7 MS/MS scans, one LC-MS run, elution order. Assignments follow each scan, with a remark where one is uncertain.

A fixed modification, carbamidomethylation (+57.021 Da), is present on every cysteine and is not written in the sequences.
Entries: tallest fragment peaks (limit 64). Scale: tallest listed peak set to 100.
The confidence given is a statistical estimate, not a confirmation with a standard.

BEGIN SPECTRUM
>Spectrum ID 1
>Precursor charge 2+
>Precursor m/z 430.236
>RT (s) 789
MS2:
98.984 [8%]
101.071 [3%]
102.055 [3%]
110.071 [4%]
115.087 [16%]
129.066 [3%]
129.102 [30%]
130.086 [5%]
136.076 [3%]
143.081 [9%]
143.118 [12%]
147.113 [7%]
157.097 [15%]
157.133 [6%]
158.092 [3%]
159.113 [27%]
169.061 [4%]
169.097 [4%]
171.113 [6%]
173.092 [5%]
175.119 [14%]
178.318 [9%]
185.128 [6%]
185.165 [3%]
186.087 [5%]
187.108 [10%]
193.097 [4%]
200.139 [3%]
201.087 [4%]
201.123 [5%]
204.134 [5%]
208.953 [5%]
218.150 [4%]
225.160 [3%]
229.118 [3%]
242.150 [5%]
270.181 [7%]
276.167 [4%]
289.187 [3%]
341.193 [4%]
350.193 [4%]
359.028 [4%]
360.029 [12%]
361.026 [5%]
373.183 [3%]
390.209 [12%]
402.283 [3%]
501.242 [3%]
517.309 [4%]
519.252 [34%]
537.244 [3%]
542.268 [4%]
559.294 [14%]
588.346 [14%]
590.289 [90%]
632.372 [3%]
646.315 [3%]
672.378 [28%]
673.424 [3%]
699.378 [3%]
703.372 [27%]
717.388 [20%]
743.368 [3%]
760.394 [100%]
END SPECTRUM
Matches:
1) VGLAENTR (confidence 99%)
Fragment assignments: 175.119 y1 +R, 276.167 y2 +T, 390.209 y3 +N, 519.252 y4 +E, 590.289 y5 +A, 703.372 y6 +L, 760.394 y7 +G, 157.097 b2 +VG, 270.181 b3 +L, 158.092 y1-NH3, 373.183 y3-NH3, 501.242 y4-H2O, 743.368 y7-NH3, 129.102 a2, 143.118 internal GL-CO, 157.133 internal LA-CO, 171.113 internal GL, 173.092 internal AE-CO, 185.128 internal LA, 201.087 internal AE, 242.150 internal GLA, 102.055 imm(E)

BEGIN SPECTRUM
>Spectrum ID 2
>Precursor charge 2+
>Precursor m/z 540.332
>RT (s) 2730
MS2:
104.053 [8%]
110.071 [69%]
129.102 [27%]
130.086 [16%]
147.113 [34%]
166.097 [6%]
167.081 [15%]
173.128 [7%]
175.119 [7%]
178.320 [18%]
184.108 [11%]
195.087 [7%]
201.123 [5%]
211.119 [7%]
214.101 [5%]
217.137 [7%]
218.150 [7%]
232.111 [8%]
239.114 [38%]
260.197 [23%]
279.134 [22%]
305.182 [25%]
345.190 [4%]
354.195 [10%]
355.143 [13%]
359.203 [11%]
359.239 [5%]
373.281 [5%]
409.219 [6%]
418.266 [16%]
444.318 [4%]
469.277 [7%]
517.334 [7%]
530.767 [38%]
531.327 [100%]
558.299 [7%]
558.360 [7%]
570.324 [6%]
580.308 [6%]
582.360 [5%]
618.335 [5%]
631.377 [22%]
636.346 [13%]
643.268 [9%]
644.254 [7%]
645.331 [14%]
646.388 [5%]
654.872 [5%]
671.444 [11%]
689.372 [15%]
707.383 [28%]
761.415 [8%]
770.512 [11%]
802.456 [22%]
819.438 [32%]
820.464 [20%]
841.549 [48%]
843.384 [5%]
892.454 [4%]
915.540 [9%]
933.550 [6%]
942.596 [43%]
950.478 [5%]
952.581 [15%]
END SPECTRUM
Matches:
1) HTAVINALLK (confidence 99%)
Fragment assignments: 147.113 y1 +K, 260.197 y2 +L, 373.281 y3 +L, 444.318 y4 +A, 558.360 y5 +N, 671.444 y6 +I, 770.512 y7 +V, 841.549 y8 +A, 942.596 y9 +T, 239.114 b2 +HT, 409.219 b4 +AV, 636.346 b6 +IN, 707.383 b7 +A, 354.195 b7++, 820.464 b8 +L, 933.550 b9 +L, 129.102 y1-H2O, 130.086 y1-NH3, 618.335 b6-H2O, 689.372 b7-H2O, 345.190 b7-H2O++, 802.456 b8-H2O, 915.540 b9-H2O, 211.119 a2, 531.327 precursor-H2O++, 110.071 imm(H)
Likely co-fragmented peptide: QMGMNVISAK [z=2] - 218.150 y2, 305.182 y3, 418.266 y4, 517.334 y5, 631.377 y6, 819.438 y8, 950.478 y9

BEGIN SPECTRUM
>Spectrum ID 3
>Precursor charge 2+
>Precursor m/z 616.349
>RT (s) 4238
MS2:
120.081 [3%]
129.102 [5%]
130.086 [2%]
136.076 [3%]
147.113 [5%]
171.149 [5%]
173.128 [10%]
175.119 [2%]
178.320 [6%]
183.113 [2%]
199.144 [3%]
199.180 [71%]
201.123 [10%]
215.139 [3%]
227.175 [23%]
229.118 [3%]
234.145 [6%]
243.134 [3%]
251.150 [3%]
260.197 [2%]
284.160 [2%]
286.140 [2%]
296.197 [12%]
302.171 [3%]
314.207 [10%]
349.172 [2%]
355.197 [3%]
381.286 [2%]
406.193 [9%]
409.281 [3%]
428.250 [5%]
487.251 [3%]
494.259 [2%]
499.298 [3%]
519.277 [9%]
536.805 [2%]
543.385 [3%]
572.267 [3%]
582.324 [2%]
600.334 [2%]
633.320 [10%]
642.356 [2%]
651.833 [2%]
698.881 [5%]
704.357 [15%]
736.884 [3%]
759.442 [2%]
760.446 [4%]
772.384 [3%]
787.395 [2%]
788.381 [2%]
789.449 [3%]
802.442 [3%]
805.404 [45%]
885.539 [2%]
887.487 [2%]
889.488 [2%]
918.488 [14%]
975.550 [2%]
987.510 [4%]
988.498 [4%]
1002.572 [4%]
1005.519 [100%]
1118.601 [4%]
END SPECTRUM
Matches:
1) LISITANLGDSK (confidence 75%)
2) LLSITANLGDSK (confidence 25%)
Fragment assignments (top candidate): 147.113 y1 +K, 234.145 y2 +S, 349.172 y3 +D, 406.193 y4 +G, 519.277 y5 +L, 633.320 y6 +N, 704.357 y7 +A, 805.404 y8 +T, 918.488 y9 +I, 1005.519 y10 +S, 1118.601 y11 +I, 227.175 b2 +LI, 314.207 b3 +S, 129.102 y1-H2O, 130.086 y1-NH3, 787.395 y8-H2O, 788.381 y8-NH3, 987.510 y10-H2O, 988.498 y10-NH3, 494.259 y10-H2O++, 296.197 b3-H2O, 409.281 b4-H2O, 199.180 a2, 173.128 internal IS-CO, 183.113 internal IS-H2O, 201.123 internal IS, 215.139 internal IT, 284.160 internal SIT-H2O, 286.140 internal LGD, 302.171 internal SIT

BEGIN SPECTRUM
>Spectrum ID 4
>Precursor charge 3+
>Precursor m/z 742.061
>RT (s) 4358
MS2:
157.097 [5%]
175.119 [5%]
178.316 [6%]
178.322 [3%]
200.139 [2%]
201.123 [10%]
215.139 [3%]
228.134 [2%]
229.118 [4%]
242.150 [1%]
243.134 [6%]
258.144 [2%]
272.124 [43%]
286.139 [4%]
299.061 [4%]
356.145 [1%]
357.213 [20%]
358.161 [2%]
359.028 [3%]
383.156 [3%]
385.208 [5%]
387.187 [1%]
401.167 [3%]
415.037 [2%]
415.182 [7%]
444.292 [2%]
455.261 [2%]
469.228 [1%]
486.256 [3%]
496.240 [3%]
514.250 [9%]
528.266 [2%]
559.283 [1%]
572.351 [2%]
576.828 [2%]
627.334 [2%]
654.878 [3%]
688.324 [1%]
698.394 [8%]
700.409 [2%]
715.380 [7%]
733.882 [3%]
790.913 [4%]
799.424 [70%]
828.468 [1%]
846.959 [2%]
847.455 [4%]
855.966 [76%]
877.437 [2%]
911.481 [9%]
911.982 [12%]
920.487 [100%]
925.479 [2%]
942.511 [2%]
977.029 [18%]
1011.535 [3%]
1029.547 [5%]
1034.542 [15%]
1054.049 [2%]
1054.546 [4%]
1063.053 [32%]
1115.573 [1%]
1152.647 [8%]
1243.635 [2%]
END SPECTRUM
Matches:
1) VGDIEIDSSRPLNQQQGLVR (confidence 99%)
Fragment assignments: 175.119 y1 +R, 444.292 y4 +GLV, 572.351 y5 +Q, 700.409 y6 +Q, 828.468 y7 +Q, 942.511 y8 +N, 1152.647 y10 +PL, 576.828 y10++, 654.878 y11++ +R, 698.394 y12++ +S, 799.424 y14++ +DS, 855.966 y15++ +I, 920.487 y16++ +E, 977.029 y17++ +I, 1034.542 y18++ +D, 1063.053 y19++ +G, 157.097 b2 +VG, 272.124 b3 +D, 385.208 b4 +I, 514.250 b5 +E, 627.334 b6 +I, 925.479 y8-NH3, 790.913 y14-NH3++, 846.959 y15-H2O++, 847.455 y15-NH3++, 911.481 y16-H2O++, 911.982 y16-NH3++, 1054.049 y19-H2O++, 1054.546 y19-NH3++, 496.240 b5-H2O, 357.213 a4, 486.256 a5, 200.139 internal LN-CO, 201.123 internal DI-CO, 215.139 internal IE-CO, 228.134 internal LN, 229.118 internal DI, 243.134 internal IE, 286.139 internal GDI, 358.161 internal DIE, 415.182 internal GDIE

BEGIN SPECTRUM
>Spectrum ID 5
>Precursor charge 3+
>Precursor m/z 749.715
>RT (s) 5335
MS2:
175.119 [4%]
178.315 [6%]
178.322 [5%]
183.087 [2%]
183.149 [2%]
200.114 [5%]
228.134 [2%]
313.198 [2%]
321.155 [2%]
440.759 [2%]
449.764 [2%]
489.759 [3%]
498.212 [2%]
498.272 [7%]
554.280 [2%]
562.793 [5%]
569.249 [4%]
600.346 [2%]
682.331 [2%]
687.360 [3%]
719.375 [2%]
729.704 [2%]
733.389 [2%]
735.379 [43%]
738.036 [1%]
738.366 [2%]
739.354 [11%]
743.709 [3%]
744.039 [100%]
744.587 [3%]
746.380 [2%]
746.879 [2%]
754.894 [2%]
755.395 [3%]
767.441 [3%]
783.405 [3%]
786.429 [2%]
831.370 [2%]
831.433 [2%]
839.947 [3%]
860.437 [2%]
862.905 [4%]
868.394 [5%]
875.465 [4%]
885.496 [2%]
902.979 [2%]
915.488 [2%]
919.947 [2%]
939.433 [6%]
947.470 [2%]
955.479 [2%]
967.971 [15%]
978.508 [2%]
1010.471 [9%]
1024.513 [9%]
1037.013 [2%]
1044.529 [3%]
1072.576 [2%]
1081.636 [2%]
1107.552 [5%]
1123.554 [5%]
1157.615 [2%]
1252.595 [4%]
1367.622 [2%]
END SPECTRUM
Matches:
1) RLPLGGSRDDIQAEGIACYR (confidence 90%)
Fragment assignments: 175.119 y1 +R, 498.212 y3 +CY, 569.249 y4 +A, 682.331 y5 +I, 739.354 y6 +G, 868.394 y7 +E, 939.433 y8 +A, 754.894 b14++, 783.405 b15++ +G, 839.947 b16++ +I, 875.465 b17++ +A, 955.479 b18++ +C, 1037.013 b19++ +Y, 321.155 y2-NH3, 746.380 b14-NH3++, 831.433 b16-NH3++, 743.709 precursor-H2O+++, 744.039 precursor-NH3+++, 228.134 internal LGG, 746.879 b14-NH3++ M+1, 755.395 b14++ M+1

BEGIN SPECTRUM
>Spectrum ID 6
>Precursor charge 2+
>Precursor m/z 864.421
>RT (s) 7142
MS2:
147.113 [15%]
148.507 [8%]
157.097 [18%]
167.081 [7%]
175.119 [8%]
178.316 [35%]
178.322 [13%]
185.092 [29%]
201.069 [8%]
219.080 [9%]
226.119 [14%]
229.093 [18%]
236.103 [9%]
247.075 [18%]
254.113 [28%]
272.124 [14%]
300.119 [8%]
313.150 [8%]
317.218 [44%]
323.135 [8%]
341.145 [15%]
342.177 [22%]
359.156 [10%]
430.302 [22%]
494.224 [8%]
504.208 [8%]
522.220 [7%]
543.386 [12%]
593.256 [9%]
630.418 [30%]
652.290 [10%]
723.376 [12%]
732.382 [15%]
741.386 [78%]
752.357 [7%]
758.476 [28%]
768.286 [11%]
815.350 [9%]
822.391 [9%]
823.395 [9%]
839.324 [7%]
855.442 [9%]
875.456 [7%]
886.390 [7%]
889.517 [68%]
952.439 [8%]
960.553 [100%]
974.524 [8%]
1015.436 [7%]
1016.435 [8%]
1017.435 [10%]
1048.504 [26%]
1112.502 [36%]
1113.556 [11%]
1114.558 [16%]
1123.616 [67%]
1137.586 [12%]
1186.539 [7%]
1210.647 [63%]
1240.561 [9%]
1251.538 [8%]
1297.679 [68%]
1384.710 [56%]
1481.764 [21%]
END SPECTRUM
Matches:
1) MDPSSSYAMQSLIGLK (confidence 99%)
Fragment assignments: 147.113 y1 +K, 317.218 y3 +GL, 430.302 y4 +I, 543.386 y5 +L, 630.418 y6 +S, 758.476 y7 +Q, 889.517 y8 +M, 960.553 y9 +A, 1123.616 y10 +Y, 1210.647 y11 +S, 1297.679 y12 +S, 1384.710 y13 +S, 1481.764 y14 +P, 741.386 y14++, 247.075 b2 +MD, 768.286 b7, 839.324 b8 +A, 732.382 y14-H2O++, 219.080 a2, 157.097 internal PS-CO, 167.081 internal PS-H2O, 185.092 internal PS, 254.113 internal PSS-H2O, 272.124 internal PSS, 300.119 internal DPS, 359.156 internal PSSS, 522.220 internal PSSSY, 593.256 internal PSSSYA
Likely co-fragmented peptide: KPDDWVITGTPQSFEAYACM[Oxidation]VR [z=3] - 175.119 y1, 652.290 y5, 815.350 y6, 886.390 y7, 1015.436 y8, 1113.556 b10

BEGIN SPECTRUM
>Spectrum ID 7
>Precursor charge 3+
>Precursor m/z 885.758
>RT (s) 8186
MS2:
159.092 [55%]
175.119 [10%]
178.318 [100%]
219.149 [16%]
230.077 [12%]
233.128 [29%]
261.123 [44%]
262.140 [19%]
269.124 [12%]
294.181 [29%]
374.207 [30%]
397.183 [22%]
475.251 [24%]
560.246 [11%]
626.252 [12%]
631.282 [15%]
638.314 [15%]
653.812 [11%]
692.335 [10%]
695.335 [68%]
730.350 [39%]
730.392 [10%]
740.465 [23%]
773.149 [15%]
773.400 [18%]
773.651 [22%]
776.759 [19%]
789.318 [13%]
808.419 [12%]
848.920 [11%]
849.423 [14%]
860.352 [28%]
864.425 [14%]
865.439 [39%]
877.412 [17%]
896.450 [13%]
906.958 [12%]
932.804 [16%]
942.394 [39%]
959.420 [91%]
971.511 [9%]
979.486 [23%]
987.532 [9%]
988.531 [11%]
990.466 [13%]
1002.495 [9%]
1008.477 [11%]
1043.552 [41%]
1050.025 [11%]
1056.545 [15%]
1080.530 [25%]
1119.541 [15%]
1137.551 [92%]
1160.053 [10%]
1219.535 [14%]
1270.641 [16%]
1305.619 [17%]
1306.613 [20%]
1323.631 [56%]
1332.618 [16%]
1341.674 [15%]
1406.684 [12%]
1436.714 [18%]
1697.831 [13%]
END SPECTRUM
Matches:
1) NDPGNQYAVPYLWGTNGIGYNVDK (confidence 99%)
Fragment assignments: 262.140 y2 +DK, 475.251 y4 +NV, 638.314 y5 +Y, 695.335 y6 +G, 808.419 y7 +I, 865.439 y8 +G, 979.486 y9 +N, 1080.530 y10 +T, 1137.551 y11 +G, 1323.631 y12 +W, 1436.714 y13 +L, 848.920 y15++ +PY, 230.077 b2 +ND, 626.252 b6, 789.318 b7 +Y, 860.352 b8 +A, 959.420 b9 +V, 1219.535 b11 +PY, 1332.618 b12 +L, 1119.541 y11-H2O, 1305.619 y12-H2O, 1306.613 y12-NH3, 653.812 y12-NH3++, 942.394 b9-NH3, 233.128 internal PY-CO, 261.123 internal PY, 269.124 internal PGN, 374.207 internal PYL, 397.183 internal PGNQ, 560.246 internal PGNQY, 631.282 internal PGNQYA, 159.092 imm(W), 849.423 y15++ M+1

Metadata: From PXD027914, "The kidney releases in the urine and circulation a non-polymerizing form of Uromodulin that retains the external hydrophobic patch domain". The sample: organism: Homo sapiens; method: Orbitrap Fusion Lumos, trypsin digest, EThcD. Enzyme: trypsin. MS2 fragmentation method: HCD.